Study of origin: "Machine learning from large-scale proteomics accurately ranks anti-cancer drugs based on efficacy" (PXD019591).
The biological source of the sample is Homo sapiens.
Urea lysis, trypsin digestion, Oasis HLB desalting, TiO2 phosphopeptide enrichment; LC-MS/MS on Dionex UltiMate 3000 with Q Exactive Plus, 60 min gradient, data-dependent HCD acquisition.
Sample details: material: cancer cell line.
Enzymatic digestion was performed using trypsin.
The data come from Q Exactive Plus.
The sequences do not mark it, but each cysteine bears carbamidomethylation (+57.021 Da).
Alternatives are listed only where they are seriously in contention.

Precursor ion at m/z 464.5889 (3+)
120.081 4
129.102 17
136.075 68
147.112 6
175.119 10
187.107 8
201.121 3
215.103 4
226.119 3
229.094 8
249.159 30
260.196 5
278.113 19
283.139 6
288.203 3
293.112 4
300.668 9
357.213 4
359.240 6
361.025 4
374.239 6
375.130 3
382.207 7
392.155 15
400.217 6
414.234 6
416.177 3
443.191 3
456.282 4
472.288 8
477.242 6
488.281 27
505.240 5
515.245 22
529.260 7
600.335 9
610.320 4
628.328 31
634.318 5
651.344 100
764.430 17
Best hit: GDKVDILYNNIK 99%
Monoisotopic mass: 1390.7456 Da | Precursor error: -0.5 ppm | Matched intensity: 78% | Order not fixed by the main ion series: G1-V4
Annotated peaks: y1-H2O (129.10), Y immonium (136.08), y1 (147.11), internal VD-CO (187.11), internal VD (215.10), internal NN (229.09), y2 (260.20), internal YN (278.11), b3-H2O (283.14), y3-NH3 (357.21), y3 (374.24), b4-H2O (382.21), internal YNN (392.16), b4 (400.22), internal KVDI (456.28), y4 (488.28), internal LYNN (505.24), b5 (515.25), a6 (600.34), b6-H2O (610.32), b6 (628.33), y5-NH3 (634.32), y5 (651.34), y6 (764.43)